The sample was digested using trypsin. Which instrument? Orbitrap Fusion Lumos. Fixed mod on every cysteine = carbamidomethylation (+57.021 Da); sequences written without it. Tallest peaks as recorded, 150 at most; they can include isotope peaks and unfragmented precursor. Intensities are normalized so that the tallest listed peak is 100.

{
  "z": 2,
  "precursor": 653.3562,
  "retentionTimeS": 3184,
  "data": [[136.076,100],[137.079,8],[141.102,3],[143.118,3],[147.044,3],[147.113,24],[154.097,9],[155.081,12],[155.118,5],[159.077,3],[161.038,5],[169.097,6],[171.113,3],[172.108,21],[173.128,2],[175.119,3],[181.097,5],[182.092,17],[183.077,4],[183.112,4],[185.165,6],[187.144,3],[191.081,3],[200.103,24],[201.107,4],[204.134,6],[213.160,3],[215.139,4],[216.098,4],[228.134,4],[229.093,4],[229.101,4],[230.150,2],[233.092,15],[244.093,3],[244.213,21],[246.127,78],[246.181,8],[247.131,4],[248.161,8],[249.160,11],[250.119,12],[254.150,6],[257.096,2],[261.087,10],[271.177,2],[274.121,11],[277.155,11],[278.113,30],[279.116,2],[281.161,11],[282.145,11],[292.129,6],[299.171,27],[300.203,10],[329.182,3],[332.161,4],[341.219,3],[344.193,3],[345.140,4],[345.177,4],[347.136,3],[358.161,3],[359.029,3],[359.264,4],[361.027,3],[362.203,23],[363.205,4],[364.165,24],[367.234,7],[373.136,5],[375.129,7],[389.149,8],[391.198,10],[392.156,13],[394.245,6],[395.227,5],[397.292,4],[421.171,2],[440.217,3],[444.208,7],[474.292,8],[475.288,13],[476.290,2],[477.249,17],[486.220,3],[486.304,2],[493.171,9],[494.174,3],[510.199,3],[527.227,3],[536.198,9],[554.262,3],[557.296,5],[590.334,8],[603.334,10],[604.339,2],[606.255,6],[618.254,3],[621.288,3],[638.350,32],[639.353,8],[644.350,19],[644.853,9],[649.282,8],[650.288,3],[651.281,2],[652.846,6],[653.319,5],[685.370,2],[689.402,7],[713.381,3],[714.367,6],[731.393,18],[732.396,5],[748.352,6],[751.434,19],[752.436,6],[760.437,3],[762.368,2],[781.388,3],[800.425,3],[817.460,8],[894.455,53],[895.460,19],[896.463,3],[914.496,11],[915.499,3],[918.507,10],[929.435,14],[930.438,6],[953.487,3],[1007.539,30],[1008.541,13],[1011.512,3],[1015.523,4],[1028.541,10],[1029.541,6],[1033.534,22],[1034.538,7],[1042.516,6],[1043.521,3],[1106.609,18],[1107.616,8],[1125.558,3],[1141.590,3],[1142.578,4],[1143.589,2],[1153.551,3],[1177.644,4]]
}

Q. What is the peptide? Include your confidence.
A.
- QAVIYQEDIVK, high, 99%

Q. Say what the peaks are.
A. 147.113 y1, 246.181 y2, 359.264 y3, 474.292 y4, 603.334 y5, 731.393 y6, 894.455 y7, 1007.539 y8, 1106.609 y9, 1177.644 y10, 200.103 b2, 299.171 b3, 713.381 y6-H2O, 714.367 y6-NH3, 182.092 b2-H2O, 183.077 b2-NH3, 281.161 b3-H2O, 282.145 b3-NH3, 394.245 b4-H2O, 395.227 b4-NH3, 685.370 b6-H2O, 929.435 b8-H2O, 1042.516 b9-H2O, 1141.590 b10-H2O, 1142.578 b10-NH3, 172.108 a2, 271.177 a3, 644.350 precursor-H2O^2+, 143.118 AV-CO internal, 171.113 AV internal, 185.165 VI-CO internal, 213.160 VI internal, 249.160 IY-CO internal, 277.155 IY internal, 292.129 YQ internal, 358.161 EDI internal, 373.136 QED internal, 421.171 YQE internal, 486.220 QEDI internal, 536.198 YQED internal, 136.076 immonium Y, 137.079 immonium Y isotope, 201.107 b2 isotope, 604.339 y5 isotope, 644.853 precursor-H2O^2+ isotope, 732.396 y6 isotope, 895.460 y7 isotope, 896.463 y7 2nd isotope, 930.438 b8-H2O isotope, 1008.541 y8 isotope, 1043.521 b9-H2O isotope, 1107.616 y9 isotope, 1143.589 b10-NH3 isotope
Looks chimeric with: YNNYIYINTK, 2+, precursor 653.33. Ions: 248.161 y2, 278.113 b2, 362.203 y3, 392.156 b3, 475.288 y4, 638.350 y5, 751.434 y6, 914.496 y7, 1028.541 y8